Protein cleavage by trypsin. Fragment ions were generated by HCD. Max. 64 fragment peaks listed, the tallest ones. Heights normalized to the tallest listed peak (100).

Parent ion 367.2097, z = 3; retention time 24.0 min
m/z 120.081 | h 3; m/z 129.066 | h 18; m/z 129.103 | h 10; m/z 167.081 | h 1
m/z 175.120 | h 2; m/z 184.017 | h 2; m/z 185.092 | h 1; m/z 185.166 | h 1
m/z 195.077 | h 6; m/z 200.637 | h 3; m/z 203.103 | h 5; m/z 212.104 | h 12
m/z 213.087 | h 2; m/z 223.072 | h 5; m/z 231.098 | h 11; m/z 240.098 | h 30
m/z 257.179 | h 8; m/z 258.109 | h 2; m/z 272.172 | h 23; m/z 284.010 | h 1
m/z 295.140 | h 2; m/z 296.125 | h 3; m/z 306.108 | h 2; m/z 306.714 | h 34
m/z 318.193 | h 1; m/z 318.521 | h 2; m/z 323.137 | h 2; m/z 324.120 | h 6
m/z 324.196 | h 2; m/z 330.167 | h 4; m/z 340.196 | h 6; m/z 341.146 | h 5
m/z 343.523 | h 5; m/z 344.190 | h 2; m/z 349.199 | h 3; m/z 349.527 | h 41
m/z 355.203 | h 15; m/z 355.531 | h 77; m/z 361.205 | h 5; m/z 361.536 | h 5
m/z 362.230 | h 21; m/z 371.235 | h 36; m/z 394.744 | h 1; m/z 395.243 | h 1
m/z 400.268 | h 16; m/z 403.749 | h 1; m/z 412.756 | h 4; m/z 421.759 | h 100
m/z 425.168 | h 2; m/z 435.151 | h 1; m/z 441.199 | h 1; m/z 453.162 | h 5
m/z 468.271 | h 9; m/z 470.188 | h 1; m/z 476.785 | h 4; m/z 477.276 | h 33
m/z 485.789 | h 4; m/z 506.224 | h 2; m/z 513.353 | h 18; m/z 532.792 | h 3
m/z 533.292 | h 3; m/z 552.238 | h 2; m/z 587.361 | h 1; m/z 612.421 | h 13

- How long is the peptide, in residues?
  Peptide length = 9 residues.

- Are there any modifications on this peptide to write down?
  None.

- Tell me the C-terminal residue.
  It is arginine (R).

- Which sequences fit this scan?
  - EQTEVLKPR | very high, 99%

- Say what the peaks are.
  175.120 -> y1, 200.637 -> y3++, 203.103 -> internal TE-CO, 213.087 -> internal TE-H2O, 231.098 -> internal TE, 240.098 -> b2-H2O, 257.179 -> y4++, 258.109 -> b2, 272.172 -> y2, 306.714 -> y5++, 324.196 -> y8+++, 330.167 -> internal TEV, 341.146 -> b3-H2O, 361.205 -> p-H2O+++, 361.536 -> p-NH3+++, 362.230 -> y6-H2O++, 371.235 -> y6++, 400.268 -> y3, 412.756 -> y7-H2O++, 421.759 -> y7++, 470.188 -> b4-H2O, 476.785 -> y8-H2O++, 477.276 -> y8-NH3++, 485.789 -> y8++, 513.353 -> y4, 612.421 -> y5